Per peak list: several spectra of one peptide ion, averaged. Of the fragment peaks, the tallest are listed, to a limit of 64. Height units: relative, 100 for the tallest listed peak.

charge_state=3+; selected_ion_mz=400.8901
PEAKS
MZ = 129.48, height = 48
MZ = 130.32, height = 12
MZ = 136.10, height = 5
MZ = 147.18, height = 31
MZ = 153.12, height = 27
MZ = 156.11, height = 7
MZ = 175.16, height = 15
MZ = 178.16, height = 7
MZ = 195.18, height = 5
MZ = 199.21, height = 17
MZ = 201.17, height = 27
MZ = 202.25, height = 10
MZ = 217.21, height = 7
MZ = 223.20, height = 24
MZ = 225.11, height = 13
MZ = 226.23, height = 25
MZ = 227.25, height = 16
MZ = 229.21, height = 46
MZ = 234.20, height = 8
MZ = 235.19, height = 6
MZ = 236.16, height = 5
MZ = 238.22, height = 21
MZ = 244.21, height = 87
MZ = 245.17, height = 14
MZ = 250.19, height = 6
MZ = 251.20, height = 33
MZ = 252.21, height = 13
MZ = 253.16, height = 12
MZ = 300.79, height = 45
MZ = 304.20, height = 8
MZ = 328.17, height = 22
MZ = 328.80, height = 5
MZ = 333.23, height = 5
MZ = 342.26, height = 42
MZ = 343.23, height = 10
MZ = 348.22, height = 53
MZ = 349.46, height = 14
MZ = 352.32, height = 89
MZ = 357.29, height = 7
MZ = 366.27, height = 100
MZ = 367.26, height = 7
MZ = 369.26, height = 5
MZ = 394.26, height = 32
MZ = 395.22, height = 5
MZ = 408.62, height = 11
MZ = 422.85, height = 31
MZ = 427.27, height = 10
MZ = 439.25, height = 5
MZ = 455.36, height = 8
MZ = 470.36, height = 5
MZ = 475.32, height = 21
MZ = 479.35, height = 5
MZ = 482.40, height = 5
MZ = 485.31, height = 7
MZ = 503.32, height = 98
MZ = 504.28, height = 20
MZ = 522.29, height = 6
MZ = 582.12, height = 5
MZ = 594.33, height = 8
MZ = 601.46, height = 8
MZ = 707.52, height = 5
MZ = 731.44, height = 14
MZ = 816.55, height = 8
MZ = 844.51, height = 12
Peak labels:
m/z 147.18: y_1+
m/z 201.17: b_5+++
m/z 223.20: a_2+
m/z 226.23: y_2-H2O+
m/z 244.21: y_2+
m/z 251.20: b_2+
m/z 300.79: b_5++
m/z 348.22: b_3-H2O+
m/z 352.32: b_9+++
m/z 357.29: y_3+
m/z 366.27: b_3+ or b_6++
m/z 422.85: b_7++
m/z 470.36: y_4+
m/z 475.32: a_4+
m/z 479.35: b_8++
m/z 485.31: b_4-H2O+
m/z 503.32: b_4+
m/z 504.28: b_4+ isotope
m/z 601.46: y_5+
m/z 731.44: b_6+
m/z 844.51: b_7+
Candidate peptides:
#1 HLDHPMLIPK - 99%
Theoretical neutral mass: 1199.6485 Da | Intensity explained: 58% | Cleavages seen: 7 of 9 | Residues whose order the peaks leave open: H1-L2, D3-H4

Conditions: The sample comes from Zea mays. The fragmentation method was HCD. Low-resolution MS/MS; allow 0.5 m/z on fragment masses.